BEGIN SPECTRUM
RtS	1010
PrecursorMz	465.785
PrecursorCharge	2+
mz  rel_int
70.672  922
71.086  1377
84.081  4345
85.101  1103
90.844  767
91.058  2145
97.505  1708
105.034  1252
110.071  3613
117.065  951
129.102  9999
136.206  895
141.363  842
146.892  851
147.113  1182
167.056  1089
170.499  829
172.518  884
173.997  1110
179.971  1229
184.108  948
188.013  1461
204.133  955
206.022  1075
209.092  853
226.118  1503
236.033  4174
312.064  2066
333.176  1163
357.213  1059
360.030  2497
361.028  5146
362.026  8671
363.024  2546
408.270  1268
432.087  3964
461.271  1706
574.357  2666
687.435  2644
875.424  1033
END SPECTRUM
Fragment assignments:
147.113,y1 +K
204.133,y2 +G
333.176,y3 +E
461.271,y4 +K
574.357,y5 +I
687.435,y6 +L
408.270,y7(2+) +K
357.213,b3 +DKL
129.102,y1-18
226.118,b2-18
84.081,imm K-17
Candidate: DKLIKEGK
Match probability: 99%
Runners-up: nothing close
Molecular formula: C41H75N11O13 | Intensity explained: 34% | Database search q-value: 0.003 | Protein: NADH dehydrogenase [ubiquinone] iron-sulfur protein 5 (NDUFS5, O43920) | Taxon: Homo sapiens

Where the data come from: The study covers Homo sapiens and Mus musculus. Protein digestion was performed with trypsin. Analysis was carried out on Q Exactive.